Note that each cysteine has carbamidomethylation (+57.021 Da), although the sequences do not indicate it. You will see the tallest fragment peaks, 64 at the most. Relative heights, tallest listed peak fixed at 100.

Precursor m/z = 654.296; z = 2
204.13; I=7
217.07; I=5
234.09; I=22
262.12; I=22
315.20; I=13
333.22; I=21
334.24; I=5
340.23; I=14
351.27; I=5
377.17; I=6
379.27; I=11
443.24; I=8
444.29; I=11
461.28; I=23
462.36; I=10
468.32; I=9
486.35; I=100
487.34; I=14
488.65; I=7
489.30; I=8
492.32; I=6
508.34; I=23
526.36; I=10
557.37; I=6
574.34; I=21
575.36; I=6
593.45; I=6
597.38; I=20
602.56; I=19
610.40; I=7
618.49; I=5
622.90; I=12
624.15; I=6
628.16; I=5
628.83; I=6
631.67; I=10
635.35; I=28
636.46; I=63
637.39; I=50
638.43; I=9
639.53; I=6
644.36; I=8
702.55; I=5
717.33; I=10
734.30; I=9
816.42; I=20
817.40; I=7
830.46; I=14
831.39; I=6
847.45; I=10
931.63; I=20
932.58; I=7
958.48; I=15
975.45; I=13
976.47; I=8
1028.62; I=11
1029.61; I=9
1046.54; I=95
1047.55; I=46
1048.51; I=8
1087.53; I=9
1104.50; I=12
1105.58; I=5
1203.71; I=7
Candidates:
1. NFS(+27.99)DNQLQEGK 0.90
Matched intensity: 51% | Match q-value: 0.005 | Source protein: Transgelin-2 (TAGLN2, P37802) | Order taken from the database: G10-K11
Assignments: y2 204.13, a2 234.09, b2 262.12, y3-H2O 315.20, y3 333.22, b3 377.17, y4-H2O 443.24, y4-NH3 444.29, y4 461.28, y4 M+1 462.36, b4 492.32, y5-NH3 557.37, y5 574.34, y5 M+1 575.36, y10 2+ 597.38, y6 702.55, b6-NH3 717.33, b6 734.30, y7 816.42, y7 M+1 817.40, b7-NH3 830.46, b7-NH3 M+1 831.39, b7 847.45, y8 931.63, y8 M+1 932.58, b8-NH3 958.48, b8 975.45, b8 M+1 976.47, y9 1046.54, y9 M+1 1047.55, b9-NH3 1087.53, b9 1104.50, b9 M+1 1105.58

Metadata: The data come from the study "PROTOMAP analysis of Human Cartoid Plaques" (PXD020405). Sample source (organism): Homo sapiens. Experimental condition: material: carotid atherosclerotic plaque tissue; clinical group: carotid atherosclerosis; method: SDS-PAGE in-gel tryptic digest, label-free LC-MS/MS; fraction: gel band 20. The protease used was trypsin. The method of fragmentation was CID. Expect fragment mass errors of up to 0.5 m/z.